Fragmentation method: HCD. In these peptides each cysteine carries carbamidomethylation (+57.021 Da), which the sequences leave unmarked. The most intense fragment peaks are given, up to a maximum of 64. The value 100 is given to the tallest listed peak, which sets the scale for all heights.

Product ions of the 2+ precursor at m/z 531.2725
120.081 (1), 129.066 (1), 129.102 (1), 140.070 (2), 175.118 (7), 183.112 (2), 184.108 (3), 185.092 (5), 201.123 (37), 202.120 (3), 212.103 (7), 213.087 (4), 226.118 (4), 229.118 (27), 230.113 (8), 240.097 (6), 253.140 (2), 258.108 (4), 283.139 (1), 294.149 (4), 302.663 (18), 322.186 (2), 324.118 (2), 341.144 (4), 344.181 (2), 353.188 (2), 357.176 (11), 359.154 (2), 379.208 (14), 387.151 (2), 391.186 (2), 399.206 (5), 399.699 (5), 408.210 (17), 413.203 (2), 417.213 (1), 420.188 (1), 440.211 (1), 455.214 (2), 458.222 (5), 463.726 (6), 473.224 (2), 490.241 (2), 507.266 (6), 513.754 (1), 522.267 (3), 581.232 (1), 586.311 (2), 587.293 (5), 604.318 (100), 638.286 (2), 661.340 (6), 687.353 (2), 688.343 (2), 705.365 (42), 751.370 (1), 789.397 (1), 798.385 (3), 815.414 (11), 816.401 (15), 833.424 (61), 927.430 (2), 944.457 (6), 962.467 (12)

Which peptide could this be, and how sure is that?
- VEQTPQGFR: firm

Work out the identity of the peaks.
F immonium 120.081; y1 175.118; a2 201.123; internal QT-CO 202.120; internal QT-H2O 212.103; internal PQ 226.118; b2 229.118; internal QT 230.113; internal EQ-H2O 240.097; internal EQ 258.108; internal PQG 283.139; y5-NH3++ 294.149; y5++ 302.663; y2 322.186; internal EQT-H2O 341.144; y6-H2O++ 344.181; y6++ 353.188; b3 357.176; internal EQT 359.154; y3 379.208; y7-H2O++ 408.210; y7++ 417.213; b4-H2O 440.211; b4 458.222; y8-NH3++ 473.224; y4-NH3 490.241; y4 507.266; prec-H2O++ 522.267; y5-NH3 587.293; y5 604.318; y6-H2O 687.353; y6-NH3 688.343; y6 705.365; y7-H2O 815.414; y7-NH3 816.401; y7 833.424; y8-H2O 944.457; y8 962.467

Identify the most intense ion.
Assignment for m/z 604.318: y5, i.e. the last 5 residues (PQGFR), charge 1+.

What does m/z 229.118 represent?
The peak at m/z 229.118 is b2: the first 2 residues (VE), charge 1+.

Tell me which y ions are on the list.
y1, y2, y3, y4, y5, y6, y7 and y8.

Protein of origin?
Activating signal cointegrator 1 complex subunit 1 (ASCC1, Q8N9N2), residues 52 to 60.